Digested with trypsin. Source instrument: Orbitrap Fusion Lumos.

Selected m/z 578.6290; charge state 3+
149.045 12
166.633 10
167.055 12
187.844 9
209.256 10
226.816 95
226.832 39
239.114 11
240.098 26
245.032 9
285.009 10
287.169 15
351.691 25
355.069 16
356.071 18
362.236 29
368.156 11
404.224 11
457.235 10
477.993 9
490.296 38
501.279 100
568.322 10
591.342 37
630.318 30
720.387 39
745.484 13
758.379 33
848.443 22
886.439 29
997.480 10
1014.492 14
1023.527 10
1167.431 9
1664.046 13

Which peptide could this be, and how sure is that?
1. [TMTpro]-GQTEQQQEPSAAR (99%)

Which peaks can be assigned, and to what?
b1 = 362.236 | y4 = 404.224 | b2 = 490.296 | y5 = 501.279 | b3 = 591.342 | y6 = 630.318 | b4 = 720.387 | y7 = 758.379 | b5 = 848.443 | y8 = 886.439 | y9-NH3 = 997.480 | y9 = 1014.492

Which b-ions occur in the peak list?
b1, b2, b3, b4 and b5.

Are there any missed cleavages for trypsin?
The peptide contains none.

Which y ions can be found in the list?
y4, y5, y6, y7, y8 and y9.